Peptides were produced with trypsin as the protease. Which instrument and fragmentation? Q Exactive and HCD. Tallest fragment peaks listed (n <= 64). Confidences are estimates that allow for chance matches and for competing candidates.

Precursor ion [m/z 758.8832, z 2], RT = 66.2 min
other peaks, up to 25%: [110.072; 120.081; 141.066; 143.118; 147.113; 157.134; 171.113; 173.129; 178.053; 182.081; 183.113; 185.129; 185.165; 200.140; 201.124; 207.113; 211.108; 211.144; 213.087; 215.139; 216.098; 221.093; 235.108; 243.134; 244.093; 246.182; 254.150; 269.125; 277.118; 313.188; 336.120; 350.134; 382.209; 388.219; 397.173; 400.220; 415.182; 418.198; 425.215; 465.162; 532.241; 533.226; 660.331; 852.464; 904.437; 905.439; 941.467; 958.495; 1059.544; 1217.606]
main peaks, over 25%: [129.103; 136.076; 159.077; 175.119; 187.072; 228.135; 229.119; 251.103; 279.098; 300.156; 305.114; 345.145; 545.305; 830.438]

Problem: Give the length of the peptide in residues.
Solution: It has 15 residues.

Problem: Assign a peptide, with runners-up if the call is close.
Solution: IGEGTTQGLDGLAER
Match probability: 99%

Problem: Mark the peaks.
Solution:
mz,ion
143.118,a2
171.113,b2
175.119,y1
300.156,b3
545.305,y5
660.331,y6
830.438,y8
941.467,y9-NH3
958.495,y9
1059.544,y10
1217.606,y12

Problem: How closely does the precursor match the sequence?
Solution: -0.7 ppm, based on a calculated m/z of 758.8837.

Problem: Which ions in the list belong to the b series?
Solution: b2 and b3.